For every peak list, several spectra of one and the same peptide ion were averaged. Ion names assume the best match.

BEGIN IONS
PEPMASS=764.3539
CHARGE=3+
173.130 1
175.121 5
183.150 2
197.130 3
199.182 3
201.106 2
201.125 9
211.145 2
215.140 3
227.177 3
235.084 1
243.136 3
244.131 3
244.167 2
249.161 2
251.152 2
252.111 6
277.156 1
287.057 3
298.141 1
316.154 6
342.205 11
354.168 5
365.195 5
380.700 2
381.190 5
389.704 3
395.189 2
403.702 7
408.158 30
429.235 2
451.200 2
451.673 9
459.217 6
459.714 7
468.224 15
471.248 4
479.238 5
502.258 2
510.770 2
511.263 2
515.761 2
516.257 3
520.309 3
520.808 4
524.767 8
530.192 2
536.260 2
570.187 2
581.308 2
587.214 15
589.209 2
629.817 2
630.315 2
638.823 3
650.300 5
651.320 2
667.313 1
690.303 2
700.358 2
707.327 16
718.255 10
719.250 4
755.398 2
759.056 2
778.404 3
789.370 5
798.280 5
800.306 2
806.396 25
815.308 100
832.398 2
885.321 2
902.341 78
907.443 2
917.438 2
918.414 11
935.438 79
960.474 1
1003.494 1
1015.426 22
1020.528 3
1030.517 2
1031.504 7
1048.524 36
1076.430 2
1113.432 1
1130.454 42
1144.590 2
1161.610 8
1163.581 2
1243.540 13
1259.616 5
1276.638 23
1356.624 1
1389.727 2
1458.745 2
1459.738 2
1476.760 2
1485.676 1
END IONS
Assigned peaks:
  175.121 y1
  935.438 y8
  468.224 y8(2+)
  1048.524 y9
  524.767 y9(2+)
  1161.610 y10
  581.308 y10(2+)
  1276.638 y11
  638.823 y11(2+)
  1389.727 y12
  902.341 b8
  1015.426 b9
  1130.454 b10
  1243.540 b11
  1356.624 b12
  917.438 y8-H2O
  918.414 y8-NH3
  459.217 y8-H2O(2+)
  459.714 y8-NH3(2+)
  1030.517 y9-H2O
  1031.504 y9-NH3
  515.761 y9-H2O(2+)
  516.257 y9-NH3(2+)
  1144.590 y10-NH3
  1259.616 y11-NH3
  629.817 y11-H2O(2+)
  630.315 y11-NH3(2+)
  1113.432 b10-NH3
  173.130 int(TV-CO)
  197.130 int(TI-H2O)
  199.182 int(II-CO)
  201.125 int(TV)
  215.140 int(TI)
  227.177 int(II)
  342.205 int(IN[Deamidated]I)
Proposed peptide: YC[Carbamidomethyl]DFASGTIN[Deamidated]IIAMDGTVWR (prob. 0.55) or YC[Carbamidomethyl]DFASGTIN[Deamidated]IAIMDGTVWR (prob. 0.20)

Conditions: The sample was taken from Escherichia coli. The technique used to fragment the peptides was HCD.